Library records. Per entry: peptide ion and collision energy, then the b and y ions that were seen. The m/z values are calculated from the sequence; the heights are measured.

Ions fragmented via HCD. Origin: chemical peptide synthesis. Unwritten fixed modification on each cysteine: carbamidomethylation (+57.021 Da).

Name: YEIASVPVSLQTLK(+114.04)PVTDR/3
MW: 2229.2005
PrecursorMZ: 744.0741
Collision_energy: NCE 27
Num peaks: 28
175.119 4 y(1)
290.146 1 y(2)
293.113 69 b(2)
391.194 4 y(3)
406.197 16 b(3)
415.230 2 y(6)++
477.234 6 b(4)
522.296 1 y(8)++
564.266 2 b(5)
586.325 1 y(9)++
587.315 51 y(5)
642.867 1 y(10)++
663.335 3 b(6)
686.383 7 y(11)++
735.917 1 y(12)++
784.444 100 y(13)++
829.453 19 y(6)
833.978 13 y(14)++
877.494 11 y(15)++
913.013 14 y(16)++
942.537 10 y(7)
969.555 10 y(17)++
1043.584 15 y(8)
1171.643 11 y(9)
1284.727 4 y(10)
1371.759 6 y(11)
1470.828 1 y(12)
1567.880 8 y(13)

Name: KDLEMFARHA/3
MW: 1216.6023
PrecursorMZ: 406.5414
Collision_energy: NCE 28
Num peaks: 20
227.114 8 y(2)
227.630 6 y(4)++
244.129 8 b(2)
301.164 21 y(5)++
357.213 9 b(3)
366.684 20 y(6)++
383.215 21 y(3)
431.205 17 y(7)++
454.252 88 y(4)
486.256 30 b(4)
487.747 35 y(8)++
496.255 7 b(8)++
545.261 100 y(9)++
564.785 11 b(9)++
601.320 78 y(5)
617.296 22 b(5)
732.361 36 y(6)
764.365 2 b(6)
861.404 22 y(7)
974.488 1 y(8)

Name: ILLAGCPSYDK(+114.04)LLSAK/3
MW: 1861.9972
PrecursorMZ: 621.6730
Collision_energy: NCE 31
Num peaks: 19
147.113 14 y(1)
218.150 7 y(2)
227.175 100 b(2)
305.182 23 y(3)
340.259 22 b(3)
418.266 8 y(4)
531.350 6 y(5)
618.335 96 y(10)++
698.350 24 y(11)++
726.861 21 y(12)++
762.380 41 y(13)++
773.488 8 y(6)
818.922 67 y(14)++
875.464 17 y(15)++
888.515 13 y(7)
1051.578 10 y(8)
1138.610 10 y(9)
1235.663 72 y(10)
1523.752 3 y(13)

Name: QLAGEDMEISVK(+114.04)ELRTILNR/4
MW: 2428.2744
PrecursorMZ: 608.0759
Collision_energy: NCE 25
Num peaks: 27
242.150 7 b(2)
313.187 3 b(3)
402.246 3 y(3)
443.285 11 y(7)++
452.609 3 y(10)+++
481.619 17 y(11)+++
499.251 3 b(5)
507.806 6 y(8)++
519.314 17 y(12)+++
562.328 4 y(13)+++
606.008 10 y(14)+++
614.278 6 b(6)
616.378 2 y(5)
628.875 29 y(9)++
644.351 24 y(15)+++
678.410 24 y(10)++
687.365 8 y(16)+++
706.372 57 y(17)+++
721.926 100 y(11)++
730.051 56 y(18)+++
745.319 4 b(7)
767.746 5 y(19)+++
778.468 47 y(12)++
842.989 22 y(13)++
874.361 12 b(8)
908.509 6 y(14)++
966.023 6 y(15)++

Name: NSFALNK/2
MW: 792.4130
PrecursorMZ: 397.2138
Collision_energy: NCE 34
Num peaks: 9
147.113 54 y(1)
202.082 19 b(2)
261.156 95 y(2)
349.151 8 b(3)
374.240 51 y(3)
445.277 100 y(4)
592.345 29 y(5)
647.315 3 b(6)
679.377 13 y(6)

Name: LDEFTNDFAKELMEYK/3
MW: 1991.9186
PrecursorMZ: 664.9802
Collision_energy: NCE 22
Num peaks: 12
229.118 45 b(2)
310.176 6 y(2)
358.161 18 b(3)
470.744 1 y(7)++
505.229 5 b(4)
570.259 3 y(4)
694.332 9 y(11)++
744.856 38 y(12)++
812.386 1 y(6)
818.390 47 y(13)++
882.911 100 y(14)++
940.425 54 y(15)++

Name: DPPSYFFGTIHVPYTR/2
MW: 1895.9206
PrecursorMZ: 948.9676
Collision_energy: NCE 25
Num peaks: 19
213.087 2 b(2)
536.283 20 y(4)
560.235 1 b(5)
635.351 3 y(5)
707.304 3 b(6)
772.410 5 y(6)
842.928 9 y(14)++
854.372 3 b(7)
885.494 2 y(7)
891.454 100 y(15)++
986.542 1 y(8)
1043.563 6 y(9)
1190.632 5 y(10)
1262.584 2 b(11)
1337.700 4 y(11)
1361.652 6 b(12)
1500.763 1 y(12)
1587.795 2 y(13)
1684.848 3 y(14)

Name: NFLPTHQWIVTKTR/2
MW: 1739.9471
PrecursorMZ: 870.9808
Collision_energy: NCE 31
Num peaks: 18
175.119 10 y(1)
262.119 51 b(2)
276.167 2 y(2)
375.203 39 b(3)
505.309 8 y(4)
584.833 13 y(9)++
604.378 10 y(5)
635.357 4 y(10)++
683.883 100 y(11)++
710.362 3 b(6)
717.462 4 y(6)
740.425 33 y(12)++
813.959 3 y(13)++
903.541 24 y(7)
1031.600 19 y(8)
1168.659 14 y(9)
1269.706 12 y(10)
1366.759 92 y(11)